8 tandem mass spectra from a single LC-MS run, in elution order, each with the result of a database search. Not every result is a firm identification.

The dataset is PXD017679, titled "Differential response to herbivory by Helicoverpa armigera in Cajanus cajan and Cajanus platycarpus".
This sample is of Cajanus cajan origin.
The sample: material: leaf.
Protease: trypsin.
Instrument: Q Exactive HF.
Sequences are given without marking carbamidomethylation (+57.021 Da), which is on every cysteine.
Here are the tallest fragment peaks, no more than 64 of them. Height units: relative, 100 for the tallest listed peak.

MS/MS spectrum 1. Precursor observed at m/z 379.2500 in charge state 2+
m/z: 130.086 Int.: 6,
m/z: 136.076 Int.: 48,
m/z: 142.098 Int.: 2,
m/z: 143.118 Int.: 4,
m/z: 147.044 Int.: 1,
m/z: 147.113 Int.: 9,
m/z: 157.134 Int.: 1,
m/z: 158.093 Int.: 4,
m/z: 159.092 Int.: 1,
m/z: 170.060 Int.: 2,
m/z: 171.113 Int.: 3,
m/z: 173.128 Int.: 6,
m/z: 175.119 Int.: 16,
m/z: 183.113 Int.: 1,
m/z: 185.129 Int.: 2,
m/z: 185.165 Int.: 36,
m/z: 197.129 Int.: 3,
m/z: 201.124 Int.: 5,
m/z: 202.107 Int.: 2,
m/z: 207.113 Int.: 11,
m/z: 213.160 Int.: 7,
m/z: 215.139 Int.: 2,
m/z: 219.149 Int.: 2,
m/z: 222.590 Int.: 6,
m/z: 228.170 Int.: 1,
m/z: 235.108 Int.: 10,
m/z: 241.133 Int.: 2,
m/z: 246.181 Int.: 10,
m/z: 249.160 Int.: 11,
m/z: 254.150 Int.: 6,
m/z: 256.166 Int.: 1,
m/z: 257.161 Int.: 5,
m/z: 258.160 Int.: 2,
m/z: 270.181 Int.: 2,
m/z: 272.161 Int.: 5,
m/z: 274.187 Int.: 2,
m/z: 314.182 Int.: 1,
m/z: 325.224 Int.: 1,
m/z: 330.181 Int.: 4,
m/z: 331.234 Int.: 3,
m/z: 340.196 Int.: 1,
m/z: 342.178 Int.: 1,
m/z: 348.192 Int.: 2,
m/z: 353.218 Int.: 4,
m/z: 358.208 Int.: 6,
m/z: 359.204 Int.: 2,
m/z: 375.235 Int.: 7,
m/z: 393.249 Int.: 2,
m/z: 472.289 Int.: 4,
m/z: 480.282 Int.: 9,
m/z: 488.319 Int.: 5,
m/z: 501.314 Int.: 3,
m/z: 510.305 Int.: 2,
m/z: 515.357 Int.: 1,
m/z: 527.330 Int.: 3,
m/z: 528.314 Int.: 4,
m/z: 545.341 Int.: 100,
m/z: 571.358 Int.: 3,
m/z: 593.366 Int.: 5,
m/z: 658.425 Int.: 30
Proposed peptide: VLGLTVR
How sure: very high, 98%
Modified residues: none | Precursor error: -0.4 ppm | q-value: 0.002 | Residues whose order the peaks leave open: none
Ion assignments: [(143.12, "int(LG-CO)"), (158.09, "y(1)-NH3"), (171.11, "int(LG)"), (173.13, "int(TV-CO)"), (175.12, "y(1)"), (183.11, "int(TV-H2O)"), (185.17, "a(2)"), (197.13, "int(LT-H2O)"), (201.12, "int(TV)"), (213.16, "b(2)"), (215.14, "int(LT)"), (254.15, "int(GLT-H2O)"), (257.16, "y(2)-NH3"), (270.18, "b(3)"), (272.16, "int(GLT)"), (274.19, "y(2)"), (358.21, "y(3)-NH3"), (375.24, "y(3)"), (488.32, "y(4)"), (527.33, "y(5)-H2O"), (528.31, "y(5)-NH3"), (545.34, "y(5)"), (658.43, "y(6)")]

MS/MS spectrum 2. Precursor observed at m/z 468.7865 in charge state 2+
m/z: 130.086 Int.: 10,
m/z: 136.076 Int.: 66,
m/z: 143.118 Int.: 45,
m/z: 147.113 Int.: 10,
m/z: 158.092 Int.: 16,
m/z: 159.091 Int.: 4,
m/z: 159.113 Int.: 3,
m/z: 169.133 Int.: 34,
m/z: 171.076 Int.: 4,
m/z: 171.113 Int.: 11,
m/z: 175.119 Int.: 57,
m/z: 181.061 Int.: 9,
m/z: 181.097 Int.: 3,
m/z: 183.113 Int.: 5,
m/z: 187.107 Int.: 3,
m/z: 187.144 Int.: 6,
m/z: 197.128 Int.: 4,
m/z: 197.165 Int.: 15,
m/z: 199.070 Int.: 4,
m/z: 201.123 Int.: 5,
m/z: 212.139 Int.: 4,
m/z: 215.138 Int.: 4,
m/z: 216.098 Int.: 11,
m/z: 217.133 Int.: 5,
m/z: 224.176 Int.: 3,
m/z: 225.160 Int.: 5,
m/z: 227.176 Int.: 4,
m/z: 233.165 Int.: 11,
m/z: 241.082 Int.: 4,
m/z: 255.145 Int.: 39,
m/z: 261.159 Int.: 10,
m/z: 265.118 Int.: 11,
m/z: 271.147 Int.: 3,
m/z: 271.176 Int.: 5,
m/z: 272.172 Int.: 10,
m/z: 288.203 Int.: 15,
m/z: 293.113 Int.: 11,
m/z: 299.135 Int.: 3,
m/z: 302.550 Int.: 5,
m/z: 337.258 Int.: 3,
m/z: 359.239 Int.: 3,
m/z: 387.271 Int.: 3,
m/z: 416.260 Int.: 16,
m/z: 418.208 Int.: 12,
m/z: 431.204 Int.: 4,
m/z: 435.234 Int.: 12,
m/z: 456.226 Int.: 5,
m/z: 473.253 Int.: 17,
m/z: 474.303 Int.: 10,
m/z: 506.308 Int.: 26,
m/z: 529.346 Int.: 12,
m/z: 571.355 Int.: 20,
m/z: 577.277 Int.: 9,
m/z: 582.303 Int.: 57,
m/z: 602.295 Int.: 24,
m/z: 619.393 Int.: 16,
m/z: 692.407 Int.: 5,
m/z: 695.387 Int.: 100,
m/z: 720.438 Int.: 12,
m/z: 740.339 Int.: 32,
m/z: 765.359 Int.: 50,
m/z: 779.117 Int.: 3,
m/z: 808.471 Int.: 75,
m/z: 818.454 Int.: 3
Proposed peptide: KLLFYPR
How sure: very high, 99%
Modified residues: none | Precursor error: -0.9 ppm | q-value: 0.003 | Residues whose order the peaks leave open: none
Ion assignments: [(136.08, "immonium Y"), (158.09, "y(1)-NH3"), (175.12, "y(1)"), (224.18, "b(2)-H2O"), (225.16, "b(2)-NH3"), (227.18, "int(LL)"), (233.17, "int(LF-CO)"), (255.15, "y(2)-NH3"), (261.16, "int(LF)"), (272.17, "y(2)"), (337.26, "b(3)-H2O"), (418.21, "y(3)-NH3"), (435.23, "y(3)"), (582.30, "y(4)"), (695.39, "y(5)"), (808.47, "y(6)")]

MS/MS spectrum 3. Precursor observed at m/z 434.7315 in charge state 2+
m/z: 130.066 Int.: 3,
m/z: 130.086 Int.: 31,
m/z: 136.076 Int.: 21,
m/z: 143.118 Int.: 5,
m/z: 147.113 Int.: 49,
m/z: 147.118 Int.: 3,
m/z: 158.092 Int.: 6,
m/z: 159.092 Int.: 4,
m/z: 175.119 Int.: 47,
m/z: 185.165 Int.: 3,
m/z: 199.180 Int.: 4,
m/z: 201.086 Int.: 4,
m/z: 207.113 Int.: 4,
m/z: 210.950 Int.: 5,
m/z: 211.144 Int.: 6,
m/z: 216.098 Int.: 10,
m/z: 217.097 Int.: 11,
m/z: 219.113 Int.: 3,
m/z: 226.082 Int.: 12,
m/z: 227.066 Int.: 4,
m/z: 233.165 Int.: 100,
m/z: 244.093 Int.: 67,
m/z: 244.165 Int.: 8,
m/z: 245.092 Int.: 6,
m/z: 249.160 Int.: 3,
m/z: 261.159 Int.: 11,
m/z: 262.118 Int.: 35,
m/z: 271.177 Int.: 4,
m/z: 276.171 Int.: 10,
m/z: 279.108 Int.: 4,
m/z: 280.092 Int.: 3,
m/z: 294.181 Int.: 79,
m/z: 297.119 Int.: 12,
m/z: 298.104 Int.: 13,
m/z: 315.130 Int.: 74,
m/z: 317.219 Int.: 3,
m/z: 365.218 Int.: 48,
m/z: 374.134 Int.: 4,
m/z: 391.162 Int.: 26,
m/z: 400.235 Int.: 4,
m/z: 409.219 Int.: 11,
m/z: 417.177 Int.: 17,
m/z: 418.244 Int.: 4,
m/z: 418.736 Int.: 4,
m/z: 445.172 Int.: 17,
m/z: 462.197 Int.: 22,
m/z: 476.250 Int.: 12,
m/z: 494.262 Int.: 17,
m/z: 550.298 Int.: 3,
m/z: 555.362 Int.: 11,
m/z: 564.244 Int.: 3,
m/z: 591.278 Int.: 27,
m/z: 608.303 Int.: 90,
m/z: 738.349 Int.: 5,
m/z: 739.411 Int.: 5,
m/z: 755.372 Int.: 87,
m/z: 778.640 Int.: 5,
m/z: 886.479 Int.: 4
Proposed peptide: LFNEAFK
How sure: very high, 98%
Modified residues: none | Precursor error: -0.7 ppm | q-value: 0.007 | Residues whose order the peaks leave open: none
Ion assignments: [(130.09, "y(1)-NH3"), (147.11, "y(1)"), (201.09, "int(EA)"), (216.10, "int(NE-CO)"), (219.11, "int(AF)"), (226.08, "int(NE-H2O)"), (233.17, "a(2)"), (244.09, "int(NE)"), (261.16, "b(2)"), (262.12, "int(FN)"), (276.17, "y(2)-H2O"), (294.18, "y(2)"), (297.12, "int(NEA-H2O)"), (315.13, "int(NEA)"), (365.22, "y(3)"), (391.16, "int(FNE)"), (462.20, "int(FNEA)"), (476.25, "y(4)-H2O"), (494.26, "y(4)"), (591.28, "y(5)-NH3"), (608.30, "y(5)"), (738.35, "y(6)-NH3"), (755.37, "y(6)")]

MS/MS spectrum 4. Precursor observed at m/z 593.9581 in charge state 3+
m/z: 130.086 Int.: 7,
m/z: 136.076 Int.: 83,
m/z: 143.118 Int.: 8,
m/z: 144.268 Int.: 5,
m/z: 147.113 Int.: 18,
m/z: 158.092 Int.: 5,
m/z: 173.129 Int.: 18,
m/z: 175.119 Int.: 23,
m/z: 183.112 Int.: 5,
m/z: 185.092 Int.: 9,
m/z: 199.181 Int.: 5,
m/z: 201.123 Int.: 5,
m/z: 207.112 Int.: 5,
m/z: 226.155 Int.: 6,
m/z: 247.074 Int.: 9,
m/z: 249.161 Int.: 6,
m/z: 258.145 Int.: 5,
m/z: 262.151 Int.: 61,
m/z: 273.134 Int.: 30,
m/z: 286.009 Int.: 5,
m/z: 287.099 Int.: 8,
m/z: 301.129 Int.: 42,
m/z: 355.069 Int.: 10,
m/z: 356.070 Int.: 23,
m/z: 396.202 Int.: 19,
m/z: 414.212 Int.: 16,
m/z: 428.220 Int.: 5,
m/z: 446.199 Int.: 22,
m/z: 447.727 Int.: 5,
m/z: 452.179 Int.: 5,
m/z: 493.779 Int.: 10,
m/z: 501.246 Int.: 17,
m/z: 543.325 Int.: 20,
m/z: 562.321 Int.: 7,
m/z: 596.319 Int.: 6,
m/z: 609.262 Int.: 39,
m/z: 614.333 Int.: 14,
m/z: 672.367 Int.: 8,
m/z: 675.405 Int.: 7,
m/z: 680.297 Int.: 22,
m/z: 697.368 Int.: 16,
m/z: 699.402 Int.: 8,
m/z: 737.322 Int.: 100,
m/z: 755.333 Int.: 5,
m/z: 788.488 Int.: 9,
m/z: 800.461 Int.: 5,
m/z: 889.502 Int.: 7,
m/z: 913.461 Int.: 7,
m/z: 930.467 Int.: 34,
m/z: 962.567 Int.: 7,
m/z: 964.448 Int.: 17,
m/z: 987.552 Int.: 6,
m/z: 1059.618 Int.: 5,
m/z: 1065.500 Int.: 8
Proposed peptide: no confident match

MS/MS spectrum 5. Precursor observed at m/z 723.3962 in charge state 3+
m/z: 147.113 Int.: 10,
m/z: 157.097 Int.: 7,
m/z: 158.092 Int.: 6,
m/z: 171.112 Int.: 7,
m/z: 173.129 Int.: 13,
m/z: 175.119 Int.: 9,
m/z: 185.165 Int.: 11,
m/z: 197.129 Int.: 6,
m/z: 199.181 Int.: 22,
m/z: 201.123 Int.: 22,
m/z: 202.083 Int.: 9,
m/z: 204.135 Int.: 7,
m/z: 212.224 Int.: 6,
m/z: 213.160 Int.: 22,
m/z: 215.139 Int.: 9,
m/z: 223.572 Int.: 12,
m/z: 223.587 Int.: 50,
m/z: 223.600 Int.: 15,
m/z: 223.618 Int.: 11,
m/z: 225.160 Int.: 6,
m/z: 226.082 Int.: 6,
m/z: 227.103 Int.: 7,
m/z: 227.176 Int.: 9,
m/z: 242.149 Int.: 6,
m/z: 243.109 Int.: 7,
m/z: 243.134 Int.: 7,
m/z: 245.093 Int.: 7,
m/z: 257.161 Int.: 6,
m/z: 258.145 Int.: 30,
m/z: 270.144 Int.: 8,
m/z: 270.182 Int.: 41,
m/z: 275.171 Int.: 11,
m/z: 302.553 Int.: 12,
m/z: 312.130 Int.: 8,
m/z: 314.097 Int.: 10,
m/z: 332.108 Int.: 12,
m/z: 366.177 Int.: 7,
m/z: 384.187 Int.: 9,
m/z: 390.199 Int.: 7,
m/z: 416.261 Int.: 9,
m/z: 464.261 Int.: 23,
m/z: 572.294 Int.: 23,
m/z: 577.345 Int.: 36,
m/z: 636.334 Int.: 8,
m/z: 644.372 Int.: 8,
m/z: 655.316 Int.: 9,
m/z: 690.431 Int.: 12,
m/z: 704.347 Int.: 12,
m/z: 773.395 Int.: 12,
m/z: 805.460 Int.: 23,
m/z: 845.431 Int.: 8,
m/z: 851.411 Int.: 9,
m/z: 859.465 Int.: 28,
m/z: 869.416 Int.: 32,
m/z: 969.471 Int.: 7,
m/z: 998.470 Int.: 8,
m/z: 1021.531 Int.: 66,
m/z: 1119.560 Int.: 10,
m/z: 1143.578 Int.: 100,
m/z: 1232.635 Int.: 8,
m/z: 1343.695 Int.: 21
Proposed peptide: VGLIQNSISLPTTAHFVDQK
How sure: high, 90%
Modified residues: none | Precursor error: +1.4 ppm | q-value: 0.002 | Residues whose order the peaks leave open: V1-G2, I4-I8, S9-L10, P11-A14, F16-V17
Ion assignments: [(147.11, "y(1)"), (157.10, "b(2)"), (257.16, "y(2)-H2O"), (258.15, "y(2)-NH3"), (270.18, "b(3)"), (275.17, "y(2)"), (390.20, "y(3)"), (572.29, "y(10)++"), (636.33, "y(5)"), (655.32, "int(PTTAHF)"), (773.40, "y(6)"), (1143.58, "y(10)"), (1343.70, "y(12)")]

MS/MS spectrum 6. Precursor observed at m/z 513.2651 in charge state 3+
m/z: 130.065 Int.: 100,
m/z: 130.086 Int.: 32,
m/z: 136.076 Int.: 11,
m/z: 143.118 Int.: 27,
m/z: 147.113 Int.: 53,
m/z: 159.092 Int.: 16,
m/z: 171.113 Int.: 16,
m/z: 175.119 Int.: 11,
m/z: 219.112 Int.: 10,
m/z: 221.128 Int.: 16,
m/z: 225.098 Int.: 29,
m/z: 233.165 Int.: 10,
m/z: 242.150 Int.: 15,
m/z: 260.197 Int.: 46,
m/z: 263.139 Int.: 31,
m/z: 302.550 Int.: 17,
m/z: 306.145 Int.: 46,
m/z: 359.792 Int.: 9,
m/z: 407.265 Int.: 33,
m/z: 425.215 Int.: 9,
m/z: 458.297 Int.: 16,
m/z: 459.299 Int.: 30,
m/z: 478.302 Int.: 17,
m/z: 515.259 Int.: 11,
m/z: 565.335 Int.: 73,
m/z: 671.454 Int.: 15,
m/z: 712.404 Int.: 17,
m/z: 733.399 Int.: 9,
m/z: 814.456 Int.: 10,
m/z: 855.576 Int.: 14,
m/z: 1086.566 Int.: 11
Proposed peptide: not identified

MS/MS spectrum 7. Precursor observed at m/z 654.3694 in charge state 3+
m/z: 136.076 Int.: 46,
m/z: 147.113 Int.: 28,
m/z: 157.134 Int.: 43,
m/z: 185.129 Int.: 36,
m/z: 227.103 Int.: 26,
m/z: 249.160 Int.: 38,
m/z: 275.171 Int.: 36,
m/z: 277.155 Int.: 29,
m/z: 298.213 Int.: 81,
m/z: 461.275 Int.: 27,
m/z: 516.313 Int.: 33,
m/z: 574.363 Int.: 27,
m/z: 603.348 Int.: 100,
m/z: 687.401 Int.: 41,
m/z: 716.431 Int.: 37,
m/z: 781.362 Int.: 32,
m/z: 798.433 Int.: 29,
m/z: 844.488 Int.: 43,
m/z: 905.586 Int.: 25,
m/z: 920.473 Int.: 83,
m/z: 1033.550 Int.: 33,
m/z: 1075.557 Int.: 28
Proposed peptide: ALLYIIAQCAGAISGAGLAK
How sure: very high, 98%
Modified residues: only the fixed ones | Precursor error: +2.4 ppm | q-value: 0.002 | Residues whose order the peaks leave open: A1-L2, I6-Q8, C9-A10, G11-A12, G15-A19
Ion assignments: [(136.08, "immonium Y"), (147.11, "y(1)"), (157.13, "a(2)"), (185.13, "b(2)"), (249.16, "int(LY-CO)"), (277.16, "int(LY)"), (298.21, "b(3)"), (461.28, "b(4)"), (516.31, "y(6)"), (574.36, "b(5)"), (603.35, "y(7)"), (716.43, "y(8)"), (844.49, "y(10)"), (1075.56, "y(12)")]

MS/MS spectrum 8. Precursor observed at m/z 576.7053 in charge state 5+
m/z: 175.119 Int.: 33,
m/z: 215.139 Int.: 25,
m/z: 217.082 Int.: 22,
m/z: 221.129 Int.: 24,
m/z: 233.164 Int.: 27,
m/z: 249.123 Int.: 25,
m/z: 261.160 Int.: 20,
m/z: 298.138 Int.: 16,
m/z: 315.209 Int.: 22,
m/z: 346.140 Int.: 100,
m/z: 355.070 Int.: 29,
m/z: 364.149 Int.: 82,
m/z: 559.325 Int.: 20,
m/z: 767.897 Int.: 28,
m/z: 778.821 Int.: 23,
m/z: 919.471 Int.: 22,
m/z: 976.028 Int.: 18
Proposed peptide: no peptide assigned